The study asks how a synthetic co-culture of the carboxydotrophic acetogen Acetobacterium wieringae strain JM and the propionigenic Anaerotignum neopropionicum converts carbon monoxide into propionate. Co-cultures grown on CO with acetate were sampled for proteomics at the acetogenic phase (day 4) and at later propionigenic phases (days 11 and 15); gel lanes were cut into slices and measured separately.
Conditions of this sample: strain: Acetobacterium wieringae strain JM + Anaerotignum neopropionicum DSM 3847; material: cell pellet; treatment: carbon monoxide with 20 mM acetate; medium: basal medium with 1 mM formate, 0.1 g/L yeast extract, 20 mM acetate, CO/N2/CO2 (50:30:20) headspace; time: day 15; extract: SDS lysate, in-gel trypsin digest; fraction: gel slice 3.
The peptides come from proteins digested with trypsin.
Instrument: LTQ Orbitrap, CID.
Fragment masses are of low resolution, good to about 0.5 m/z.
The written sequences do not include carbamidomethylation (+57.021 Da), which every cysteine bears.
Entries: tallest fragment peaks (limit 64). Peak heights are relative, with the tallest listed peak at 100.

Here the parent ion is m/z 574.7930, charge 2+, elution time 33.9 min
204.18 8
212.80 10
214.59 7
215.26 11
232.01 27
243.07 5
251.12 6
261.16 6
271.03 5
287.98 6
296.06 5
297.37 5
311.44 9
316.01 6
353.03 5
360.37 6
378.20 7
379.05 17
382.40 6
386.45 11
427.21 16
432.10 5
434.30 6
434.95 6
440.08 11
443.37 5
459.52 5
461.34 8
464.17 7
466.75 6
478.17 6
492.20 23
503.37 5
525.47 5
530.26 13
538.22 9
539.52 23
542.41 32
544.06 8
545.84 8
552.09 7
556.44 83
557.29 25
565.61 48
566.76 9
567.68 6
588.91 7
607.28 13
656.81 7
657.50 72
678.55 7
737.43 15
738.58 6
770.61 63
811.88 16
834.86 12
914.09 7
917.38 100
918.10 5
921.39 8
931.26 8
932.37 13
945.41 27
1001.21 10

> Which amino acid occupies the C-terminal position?
K, that is, lysine.

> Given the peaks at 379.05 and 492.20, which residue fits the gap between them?
The two peaks differ by 113.15; this matches leucine or isoleucine (L/I), residue mass 113.08.

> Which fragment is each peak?
542.41 -> y5 | 657.50 -> y6 | 770.61 -> y7 | 917.38 -> y8 | 539.52 -> y9 2+ | 232.01 -> b2 | 379.05 -> b3 | 492.20 -> b4 | 607.28 -> b5 | 945.41 -> b8 | 427.21 -> y4-H2O | 530.26 -> y9-H2O 2+ | 464.17 -> a4 | 565.61 -> parent-H2O 2+

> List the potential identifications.
ACFIDPLQGK (secure)

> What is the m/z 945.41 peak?
m/z: 945.41 | Ion: b8 | Description: the first 8 residues (ACFIDPLQ), charge 1+